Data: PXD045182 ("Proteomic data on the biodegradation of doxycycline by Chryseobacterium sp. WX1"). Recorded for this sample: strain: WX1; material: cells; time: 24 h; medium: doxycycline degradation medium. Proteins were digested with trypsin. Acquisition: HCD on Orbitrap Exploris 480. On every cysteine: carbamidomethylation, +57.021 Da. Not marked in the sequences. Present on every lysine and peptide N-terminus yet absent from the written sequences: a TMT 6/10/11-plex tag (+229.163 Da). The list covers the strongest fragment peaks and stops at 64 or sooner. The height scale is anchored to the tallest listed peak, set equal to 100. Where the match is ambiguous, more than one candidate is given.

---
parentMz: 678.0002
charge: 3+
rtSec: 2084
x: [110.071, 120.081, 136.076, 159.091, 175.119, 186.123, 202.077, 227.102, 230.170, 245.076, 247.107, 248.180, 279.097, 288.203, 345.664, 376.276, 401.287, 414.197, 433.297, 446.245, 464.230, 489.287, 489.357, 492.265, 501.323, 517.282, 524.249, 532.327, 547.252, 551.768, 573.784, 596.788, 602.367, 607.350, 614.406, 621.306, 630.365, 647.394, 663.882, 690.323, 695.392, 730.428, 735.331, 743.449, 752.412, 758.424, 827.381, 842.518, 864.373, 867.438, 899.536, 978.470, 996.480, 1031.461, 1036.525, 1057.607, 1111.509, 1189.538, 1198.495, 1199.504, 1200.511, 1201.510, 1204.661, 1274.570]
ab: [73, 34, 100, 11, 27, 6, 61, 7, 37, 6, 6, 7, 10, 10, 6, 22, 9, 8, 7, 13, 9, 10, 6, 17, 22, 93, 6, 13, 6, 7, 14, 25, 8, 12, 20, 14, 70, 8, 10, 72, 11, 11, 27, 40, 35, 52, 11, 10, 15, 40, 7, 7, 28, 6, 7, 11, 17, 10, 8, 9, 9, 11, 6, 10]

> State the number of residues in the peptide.
15 amino acid residues.

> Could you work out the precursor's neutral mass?
It is 2030.979 Da, since (m/z − 1.00728) × 3 gives that value.

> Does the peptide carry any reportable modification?
Affirmative: deamidation on N9.

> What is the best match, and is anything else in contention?
* ESALQYDEN[Deamidated]GYMILR | 99%

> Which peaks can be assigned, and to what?
immonium Y (136.076), y1 (175.119), tag ion (230.170), DE internal (245.076), YD internal (279.097), y2 (288.203), y3 (401.287), b2 (446.245), a3 (489.287), b3 (517.282), y4 (532.327), y9-H2O++ (547.252), a4 (602.367), b4 (630.365), y5 (695.392), a5 (730.428), y6 (752.412), b5 (758.424), y7 (867.438), y8-H2O (978.470), y8 (996.480), y9 (1111.509), y10 (1274.570)

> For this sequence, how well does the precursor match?
Calculated m/z: 678.0013; error: -1.7 ppm.

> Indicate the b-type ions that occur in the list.
b2, b3, b4 and b5.

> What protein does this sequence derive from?
Phytanoyl-CoA dioxygenase (EU348_21645, A0A411DTK6, Chryseobacterium indologenes), residues 78 to 92.